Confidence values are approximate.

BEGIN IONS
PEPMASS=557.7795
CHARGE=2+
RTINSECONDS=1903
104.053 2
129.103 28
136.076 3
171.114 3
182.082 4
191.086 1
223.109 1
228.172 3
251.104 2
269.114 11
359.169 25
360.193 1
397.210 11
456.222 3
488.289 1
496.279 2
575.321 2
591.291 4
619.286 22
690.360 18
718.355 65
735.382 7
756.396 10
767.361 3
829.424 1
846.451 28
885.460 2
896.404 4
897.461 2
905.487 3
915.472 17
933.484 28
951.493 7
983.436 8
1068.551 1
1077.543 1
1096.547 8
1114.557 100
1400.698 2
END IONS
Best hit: RSDPYVKSY
Certainty: 99%
Mods: none; Chemical formula: C50H75N13O16; Calculated monoisotopic mass: 1113.5455 Da; Precursor mass error: -0.9 ppm; Share of listed intensity explained: 82%; Order taken from the database: R1-D3
Peak labels:
y1	182.082
y2	269.114
y3	397.210
y4	496.279
y6	756.396
b3	359.169
b4	456.222
b5	619.286
b6	718.355
b7	846.451
b8	933.484
y2-H2O	251.104
b7-NH3	829.424
b8-H2O	915.472
a5	591.291
a6	690.360
a8	905.487
parent	1114.557
int. VK	228.172
int. PYV	360.193
int. PYVK	488.289
int. PYVKS	575.321
immonium Y	136.076

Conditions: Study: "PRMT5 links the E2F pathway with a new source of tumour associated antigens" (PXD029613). In terms of species, the sample is from Homo sapiens. Experimental condition: strain: HCT116; material: colon cancer cells. Enzyme: none (no digestion step). Run on Orbitrap Fusion Lumos.